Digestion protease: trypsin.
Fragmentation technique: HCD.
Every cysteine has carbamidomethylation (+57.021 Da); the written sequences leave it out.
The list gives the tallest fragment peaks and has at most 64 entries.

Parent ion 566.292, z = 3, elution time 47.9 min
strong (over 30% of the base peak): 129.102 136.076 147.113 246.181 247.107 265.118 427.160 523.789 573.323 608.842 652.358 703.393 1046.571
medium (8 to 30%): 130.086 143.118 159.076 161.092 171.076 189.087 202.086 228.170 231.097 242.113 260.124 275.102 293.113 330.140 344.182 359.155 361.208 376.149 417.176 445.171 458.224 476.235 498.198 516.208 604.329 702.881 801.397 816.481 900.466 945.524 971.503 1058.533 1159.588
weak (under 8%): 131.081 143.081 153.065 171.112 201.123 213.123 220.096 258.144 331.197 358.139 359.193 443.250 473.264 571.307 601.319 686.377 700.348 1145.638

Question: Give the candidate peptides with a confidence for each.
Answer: EYTSAVTELVKDDVK
Match confidence: 99%

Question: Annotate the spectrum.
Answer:
- y1, 147.113
- y2, 246.181
- y3, 361.208
- y4, 476.235
- y5, 604.329
- y6, 703.393
- y7, 816.481
- y8, 945.524
- y8 2+, 473.264
- y9, 1046.571
- y9 2+, 523.789
- y10, 1145.638
- y10 2+, 573.323
- y11 2+, 608.842
- y12 2+, 652.358
- y13 2+, 702.881
- b2, 293.113
- y1-H2O, 129.102
- y1-NH3, 130.086
- y2-H2O, 228.170
- y3-NH3, 344.182
- y4-H2O, 458.224
- y6-NH3, 686.377
- b2-H2O, 275.102
- b3-H2O, 376.149
- a2, 265.118
- int SA-CO, 131.081
- int AV-CO, 143.118
- int SA, 159.076
- int TS-CO, 161.092
- int TS-H2O, 171.076
- int AV, 171.112
- int TS, 189.087
- int VT, 201.123
- int TE, 231.097
- int TSA-H2O, 242.113
- int SAV, 258.144
- int TSA, 260.124
- int KDD, 359.155
- int TSAV, 359.193
- int VTEL, 443.250
- imm. Y, 136.076

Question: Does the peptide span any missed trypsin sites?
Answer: Cleavage was missed after K11, for a total of 1.

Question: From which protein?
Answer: Dynein axonemal intermediate chain 7 (DNAI7, Q6TDU7), residues 272 to 286.